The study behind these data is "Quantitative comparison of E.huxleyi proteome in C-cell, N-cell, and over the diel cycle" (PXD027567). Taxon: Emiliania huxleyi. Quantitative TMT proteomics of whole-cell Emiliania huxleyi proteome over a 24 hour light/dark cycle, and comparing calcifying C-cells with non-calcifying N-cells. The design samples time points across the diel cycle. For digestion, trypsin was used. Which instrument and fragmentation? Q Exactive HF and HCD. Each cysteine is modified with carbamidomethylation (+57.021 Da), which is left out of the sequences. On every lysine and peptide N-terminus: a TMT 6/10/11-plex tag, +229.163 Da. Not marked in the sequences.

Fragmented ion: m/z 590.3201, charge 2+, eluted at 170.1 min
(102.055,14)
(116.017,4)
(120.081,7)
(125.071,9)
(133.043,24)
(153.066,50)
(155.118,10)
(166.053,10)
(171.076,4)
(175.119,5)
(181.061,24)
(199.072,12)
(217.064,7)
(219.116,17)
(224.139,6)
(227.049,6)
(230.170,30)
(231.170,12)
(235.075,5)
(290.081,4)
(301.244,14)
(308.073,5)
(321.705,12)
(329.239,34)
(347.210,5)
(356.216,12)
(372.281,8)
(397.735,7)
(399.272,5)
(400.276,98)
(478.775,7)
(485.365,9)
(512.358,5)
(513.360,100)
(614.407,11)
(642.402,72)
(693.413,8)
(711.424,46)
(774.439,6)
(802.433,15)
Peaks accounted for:
513.360 → b(3)
400.276 → b(2)
642.402 → b(4)
329.239 → b(1)
230.170 → intact tag
133.043 → immonium C(cam)
802.433 → b(5)
301.244 → a(1)
102.055 → immonium E
231.170 → y(2)
614.407 → a(4)
485.365 → a(3)
372.281 → a(2)
774.439 → a(5)
308.073 → internal-CM[Oxidation]
290.081 → internal-EC
Peptide: VALECM[Oxidation]VL
Confidence: high
Lower-ranked matches: n/a
Bond coverage: 6 of 7
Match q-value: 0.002
Protein: Ribulose bisphosphate carboxylase large chain (rbcL, Q4G3F4)
Taxon: Emiliania huxleyi
Measured neutral mass: 1178.626 Da
Order taken from the database: V7-L8